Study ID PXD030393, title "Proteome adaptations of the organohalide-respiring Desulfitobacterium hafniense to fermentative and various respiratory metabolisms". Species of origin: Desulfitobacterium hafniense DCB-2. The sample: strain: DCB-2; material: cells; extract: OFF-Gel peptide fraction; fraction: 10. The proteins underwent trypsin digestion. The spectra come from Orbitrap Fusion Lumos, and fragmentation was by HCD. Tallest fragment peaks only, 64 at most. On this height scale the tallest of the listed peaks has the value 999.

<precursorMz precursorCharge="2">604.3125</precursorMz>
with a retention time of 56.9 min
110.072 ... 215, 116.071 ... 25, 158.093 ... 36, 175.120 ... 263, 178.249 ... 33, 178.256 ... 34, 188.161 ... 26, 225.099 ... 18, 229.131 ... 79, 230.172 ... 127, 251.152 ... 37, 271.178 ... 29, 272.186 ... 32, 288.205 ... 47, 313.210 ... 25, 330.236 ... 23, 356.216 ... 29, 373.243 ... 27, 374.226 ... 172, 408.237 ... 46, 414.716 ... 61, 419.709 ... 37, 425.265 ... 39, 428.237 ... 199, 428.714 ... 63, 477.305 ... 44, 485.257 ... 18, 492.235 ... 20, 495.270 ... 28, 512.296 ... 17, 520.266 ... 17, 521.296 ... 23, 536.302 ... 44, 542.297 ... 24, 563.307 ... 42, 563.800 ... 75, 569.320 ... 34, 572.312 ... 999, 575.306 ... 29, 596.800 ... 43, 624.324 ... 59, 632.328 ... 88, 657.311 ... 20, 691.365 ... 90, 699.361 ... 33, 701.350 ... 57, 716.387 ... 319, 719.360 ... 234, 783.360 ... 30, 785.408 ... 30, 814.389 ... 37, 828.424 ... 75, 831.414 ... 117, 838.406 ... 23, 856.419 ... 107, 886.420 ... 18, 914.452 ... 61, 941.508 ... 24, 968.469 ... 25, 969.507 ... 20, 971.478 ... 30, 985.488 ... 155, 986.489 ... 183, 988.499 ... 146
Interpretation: (+229.16)-M(+15.99)DFGSHLR (99%)
Protein's organism: Desulfitobacterium hafniense | Measured neutral mass: 1206.610 Da
Peak annotations: imm. H (110.072); y1-NH3 (158.093); y1 (175.120); intact tag (230.172); y2-NH3 (271.178); y2 (288.205); y3-NH3 (408.237); y3 (425.265); b2-CH4SO (428.237); b2 (492.235); y4-NH3 (495.270); y4 (512.296); y5 (569.320); precursor-CH4SO²⁺ (572.312); b3-CH4SO (575.306); b4-CH4SO (632.328); y6-NH3 (699.361); y6 (716.387); b5-CH4SO (719.360); b5 (783.360); y7-NH3 (814.389); y7 (831.414); b6-CH4SO (856.419); b7-CH4SO (969.507)